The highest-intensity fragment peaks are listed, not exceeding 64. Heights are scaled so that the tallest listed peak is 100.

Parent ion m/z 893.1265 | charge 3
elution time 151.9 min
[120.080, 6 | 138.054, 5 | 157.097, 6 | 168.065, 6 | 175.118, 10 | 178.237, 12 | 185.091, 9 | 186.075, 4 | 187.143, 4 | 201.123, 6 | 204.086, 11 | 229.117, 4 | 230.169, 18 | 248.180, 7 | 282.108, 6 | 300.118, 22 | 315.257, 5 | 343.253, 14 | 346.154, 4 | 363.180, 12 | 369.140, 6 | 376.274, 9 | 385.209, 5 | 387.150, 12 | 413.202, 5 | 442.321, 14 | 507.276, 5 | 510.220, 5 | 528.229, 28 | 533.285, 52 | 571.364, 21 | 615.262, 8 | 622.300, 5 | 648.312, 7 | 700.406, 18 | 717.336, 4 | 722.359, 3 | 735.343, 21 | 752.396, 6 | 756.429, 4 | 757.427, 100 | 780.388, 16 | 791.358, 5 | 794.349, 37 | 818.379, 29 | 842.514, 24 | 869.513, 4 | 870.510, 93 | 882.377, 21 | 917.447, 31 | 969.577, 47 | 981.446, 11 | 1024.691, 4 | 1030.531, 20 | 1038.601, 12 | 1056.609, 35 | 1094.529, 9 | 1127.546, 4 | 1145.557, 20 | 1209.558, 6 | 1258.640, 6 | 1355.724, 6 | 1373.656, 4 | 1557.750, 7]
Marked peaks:
175.118  y1
363.180  y3
533.285  y5
648.312  y6
735.343  y7
882.377  y8
981.446  y9
1094.529  y10
1209.558  y11
343.253  b1
442.321  b2
571.364  b3
700.406  b4
757.427  b5
870.510  b6
969.577  b7
1056.609  b8
1355.724  b11
346.154  y3-NH3
717.336  y7-H2O
818.379  y8-CH4SO
917.447  y9-CH4SO
1030.531  y10-CH4SO
1145.557  y11-CH4SO
1258.640  y12-CH4SO
1557.750  y15-CH4SO
1038.601  b8-H2O
315.257  a1
842.514  a6
157.097  SP-CO internal
185.091  SP internal
201.123  VE-CO internal
229.117  VE internal
282.108  PSD-H2O internal
300.118  PSD internal
387.150  SPSD internal
413.202  PSDL internal
528.229  PSDLD internal
230.169  whole tag
Call: [+229.1629]-LVEEGIVSPSDLDLVM[+15.9949]SDGLGMR
Assignment confidence: near certain
Mods: a TMT 6/10/11-plex tag on the N-terminus and oxidation on M16
Formula: C111[13C]4H194N27[15N]O40S2
Monoisotopic mass: 2676.3553 Da
Backbone bonds with an ion: 18 of 22
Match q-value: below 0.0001
Protein: Crystallin lambda 1 (CRYL1, A0ABI7YSK2)
Location: 209-231
Observed mass: 2676.358 Da
Residues the ladder does not order: P9-D11, G19-L20, G21-M22

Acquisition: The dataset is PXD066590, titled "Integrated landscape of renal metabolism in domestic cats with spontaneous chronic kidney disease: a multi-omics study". Sampled organism(s): Felis catus. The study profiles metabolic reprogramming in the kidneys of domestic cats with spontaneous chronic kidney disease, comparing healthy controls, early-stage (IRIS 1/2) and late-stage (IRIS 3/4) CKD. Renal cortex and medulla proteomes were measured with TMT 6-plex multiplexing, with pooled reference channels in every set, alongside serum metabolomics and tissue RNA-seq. Proteolytic enzyme: trypsin. Mass spectrometer used: Orbitrap Fusion Lumos.